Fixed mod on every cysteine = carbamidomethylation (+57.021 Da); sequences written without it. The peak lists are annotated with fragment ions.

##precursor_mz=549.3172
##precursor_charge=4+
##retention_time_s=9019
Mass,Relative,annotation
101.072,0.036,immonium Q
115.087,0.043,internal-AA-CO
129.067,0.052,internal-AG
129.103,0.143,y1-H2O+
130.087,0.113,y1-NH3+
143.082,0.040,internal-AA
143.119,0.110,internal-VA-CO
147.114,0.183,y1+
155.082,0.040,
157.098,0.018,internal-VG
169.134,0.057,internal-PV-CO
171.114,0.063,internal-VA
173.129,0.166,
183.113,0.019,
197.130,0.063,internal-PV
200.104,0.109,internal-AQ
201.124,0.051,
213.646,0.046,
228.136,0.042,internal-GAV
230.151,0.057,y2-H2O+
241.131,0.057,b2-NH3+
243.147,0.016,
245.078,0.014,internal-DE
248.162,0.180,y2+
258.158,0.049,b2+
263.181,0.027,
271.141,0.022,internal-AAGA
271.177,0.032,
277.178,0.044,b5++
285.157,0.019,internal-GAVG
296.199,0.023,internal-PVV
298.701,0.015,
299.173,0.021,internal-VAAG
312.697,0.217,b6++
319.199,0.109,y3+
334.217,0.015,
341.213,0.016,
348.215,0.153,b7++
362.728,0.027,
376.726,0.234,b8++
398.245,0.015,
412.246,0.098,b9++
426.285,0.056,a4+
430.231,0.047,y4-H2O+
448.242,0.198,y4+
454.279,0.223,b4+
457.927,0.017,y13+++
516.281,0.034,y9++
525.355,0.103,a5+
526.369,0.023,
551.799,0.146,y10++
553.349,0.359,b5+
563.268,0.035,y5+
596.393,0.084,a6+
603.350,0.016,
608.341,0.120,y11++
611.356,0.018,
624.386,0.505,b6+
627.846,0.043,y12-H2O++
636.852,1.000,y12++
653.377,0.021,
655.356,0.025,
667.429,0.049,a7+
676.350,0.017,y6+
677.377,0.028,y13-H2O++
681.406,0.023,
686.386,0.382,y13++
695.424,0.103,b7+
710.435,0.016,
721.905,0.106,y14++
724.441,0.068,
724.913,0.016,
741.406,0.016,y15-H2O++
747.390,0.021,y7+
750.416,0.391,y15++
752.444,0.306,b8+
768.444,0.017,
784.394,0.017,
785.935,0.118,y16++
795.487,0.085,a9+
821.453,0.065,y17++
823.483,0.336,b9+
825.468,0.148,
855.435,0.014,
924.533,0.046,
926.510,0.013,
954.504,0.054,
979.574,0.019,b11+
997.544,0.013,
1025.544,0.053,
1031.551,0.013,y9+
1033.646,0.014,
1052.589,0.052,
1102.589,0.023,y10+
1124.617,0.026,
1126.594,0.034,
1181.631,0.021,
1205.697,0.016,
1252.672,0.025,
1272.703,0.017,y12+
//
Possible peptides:
1. TRPVVAAGAVGLAQRALDEATK - 99%
Molecular formula: C94H164N30O30
Calculated mass: 2193.2230 Da
Error: +7.6 ppm
Matched intensity: 85%
Backbone bonds with an ion: 18 of 21
From protein: Medium-chain specific acyl-CoA dehydrogenase, mitochondrial (ACADM, P11310)
Protein's organism: Homo sapiens
Observed mass: 2193.240 Da
Residues the ladder does not order: T1-R2, P3-V4, Q14-R15

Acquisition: The sample analysed here came from Homo sapiens. Sample conditions: method: Q Exactive, LC-MS/MS. Digestion was done with trypsin. The spectra were recorded with HCD fragmentation.